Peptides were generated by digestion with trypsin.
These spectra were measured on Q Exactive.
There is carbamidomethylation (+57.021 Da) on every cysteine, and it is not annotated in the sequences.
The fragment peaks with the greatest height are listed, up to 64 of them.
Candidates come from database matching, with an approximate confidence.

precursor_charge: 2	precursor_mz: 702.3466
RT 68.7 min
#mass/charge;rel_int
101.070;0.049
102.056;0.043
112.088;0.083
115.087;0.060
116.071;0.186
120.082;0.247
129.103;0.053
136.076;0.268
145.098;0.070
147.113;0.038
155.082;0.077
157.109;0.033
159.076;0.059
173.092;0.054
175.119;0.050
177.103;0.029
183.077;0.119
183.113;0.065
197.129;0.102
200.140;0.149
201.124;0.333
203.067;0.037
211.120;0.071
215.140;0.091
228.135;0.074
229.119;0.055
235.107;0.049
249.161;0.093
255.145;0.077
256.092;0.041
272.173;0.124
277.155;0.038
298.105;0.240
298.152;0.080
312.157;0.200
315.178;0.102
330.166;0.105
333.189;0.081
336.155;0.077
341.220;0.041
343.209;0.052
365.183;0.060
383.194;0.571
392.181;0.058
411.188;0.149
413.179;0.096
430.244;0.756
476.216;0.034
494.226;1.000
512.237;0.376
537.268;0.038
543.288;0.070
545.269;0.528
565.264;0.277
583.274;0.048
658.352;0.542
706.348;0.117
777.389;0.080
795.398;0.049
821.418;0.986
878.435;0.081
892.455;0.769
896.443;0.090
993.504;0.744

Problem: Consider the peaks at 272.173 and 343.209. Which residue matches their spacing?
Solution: Taking the difference yields 71.036, in agreement with alanine (A), residue mass 71.037.

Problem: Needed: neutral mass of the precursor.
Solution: 1402.679 Da, from (m/z − 1.00728) × 2.

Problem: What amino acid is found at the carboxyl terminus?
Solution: Proline (P).

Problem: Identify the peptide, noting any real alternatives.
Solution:
1) [Gln->pyro-Glu]-QADITAYIDSARP, near certain

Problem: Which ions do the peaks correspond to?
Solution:
| m/z | ion |
|---|---|
| 116.071 | y1 |
| 272.173 | y2 |
| 343.209 | y3 |
| 430.244 | y4 |
| 545.269 | y5 |
| 658.352 | y6 |
| 821.418 | y7 |
| 892.455 | y8 |
| 993.504 | y9 |
| 183.077 | b2 |
| 298.105 | b3 |
| 411.188 | b4 |
| 512.237 | b5 |
| 583.274 | b6 |
| 255.145 | y2-NH3 |
| 494.226 | b5-H2O |
| 565.264 | b6-H2O |
| 155.082 | a2 |
| 383.194 | a4 |
| 145.098 | internal TA-CO |
| 159.076 | internal SA |
| 173.092 | internal TA |
| 197.129 | internal IT-H2O |
| 201.124 | internal DI-CO |
| 203.067 | internal DS |
| 215.140 | internal IT |
| 229.119 | internal DI |
| 235.107 | internal AY |
| 249.161 | internal YI-CO |
| 277.155 | internal YI |
| 312.157 | internal DIT-H2O |
| 315.178 | internal SAR |
| 330.166 | internal DIT |
| 336.155 | internal TAY |
| 392.181 | internal YID |
| 101.070 | imm Q |
| 112.088 | imm R-NH3 |
| 136.076 | imm Y |

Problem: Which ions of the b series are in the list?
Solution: b2, b3, b4, b5 and b6.

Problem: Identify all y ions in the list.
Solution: y1, y2, y3, y4, y5, y6, y7, y8 and y9.

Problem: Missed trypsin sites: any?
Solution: Count: 0.

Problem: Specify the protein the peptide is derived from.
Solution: ABC transporter substrate-binding protein PnrA-like domain-containing protein (HMPREF9195_01189, A0AA87NRV4, Treponema medium), residues 347 to 359.